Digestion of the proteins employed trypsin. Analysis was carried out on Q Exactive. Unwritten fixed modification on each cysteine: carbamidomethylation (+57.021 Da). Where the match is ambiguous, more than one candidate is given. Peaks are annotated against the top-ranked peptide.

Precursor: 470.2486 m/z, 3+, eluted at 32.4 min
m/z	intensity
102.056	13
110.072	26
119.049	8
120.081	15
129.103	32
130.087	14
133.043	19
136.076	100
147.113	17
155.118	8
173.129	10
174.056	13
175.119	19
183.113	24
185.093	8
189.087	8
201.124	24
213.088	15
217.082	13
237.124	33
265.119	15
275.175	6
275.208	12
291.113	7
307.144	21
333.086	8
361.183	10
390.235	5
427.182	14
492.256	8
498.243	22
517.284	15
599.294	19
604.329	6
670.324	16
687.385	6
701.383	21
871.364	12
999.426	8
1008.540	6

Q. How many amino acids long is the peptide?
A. It contains 13 residues.

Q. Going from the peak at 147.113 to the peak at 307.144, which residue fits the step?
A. A residue mass of 160.031, that of cysteine (C) with carbamidomethylation, matches the observed gap of 160.031.

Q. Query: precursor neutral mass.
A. Neutral mass = 3 × (m/z − 1.00728) = 1407.724 Da.

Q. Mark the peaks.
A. 102.056: imm. E, 110.072: imm. H, 129.103: y1-H2O, 130.087: y1-NH3, 133.043: imm. C(cam), 147.113: y1, 173.129: a2, 183.113: b2-H2O, 201.124: b2, 307.144: y2, 492.256: internal PSHGL, 517.284: y4, 687.385: y6, 1008.540: y9

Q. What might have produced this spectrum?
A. LSEAPSHGLPICK - 99%